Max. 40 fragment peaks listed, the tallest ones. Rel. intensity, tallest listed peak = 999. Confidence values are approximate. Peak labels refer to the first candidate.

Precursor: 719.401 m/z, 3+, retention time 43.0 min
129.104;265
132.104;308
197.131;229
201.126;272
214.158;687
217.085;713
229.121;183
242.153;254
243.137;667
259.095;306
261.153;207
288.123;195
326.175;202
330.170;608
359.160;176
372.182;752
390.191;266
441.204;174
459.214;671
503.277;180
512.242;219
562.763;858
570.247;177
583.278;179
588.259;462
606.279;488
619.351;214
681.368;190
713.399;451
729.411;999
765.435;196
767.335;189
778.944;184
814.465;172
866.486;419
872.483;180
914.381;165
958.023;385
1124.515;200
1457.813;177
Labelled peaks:
y(7): 619.35
y(15): 1457.81
y(15)++: 729.41
y(16)++ +V: 778.94
y(17)++ +A: 814.47
y(20)++ +TAD: 958.02
b(2) +QI: 242.15
y(1)-H2O: 129.10
b(3)-NH3: 326.18
b(5)-NH3: 512.24
b(6)-NH3: 583.28
b(7)-H2O: 681.37
a(2): 214.16
precursor-H2O+++: 713.40
internal TAD: 288.12
internal TADA: 359.16
Potential peptides: {"QITADAVPEKGTQVVTSGLGGK": "probable, 90%"}
Modifications: none; Monoisotopic mass: 2155.1485 Da; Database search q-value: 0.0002; Species: Carnobacterium maltaromaticum; Measured neutral mass: 2155.181 Da

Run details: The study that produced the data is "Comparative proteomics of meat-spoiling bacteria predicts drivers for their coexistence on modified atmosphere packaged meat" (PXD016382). Proteins were digested with trypsin. For these measurements the instrument was Q Exactive HF-X and fragmentation was done by HCD.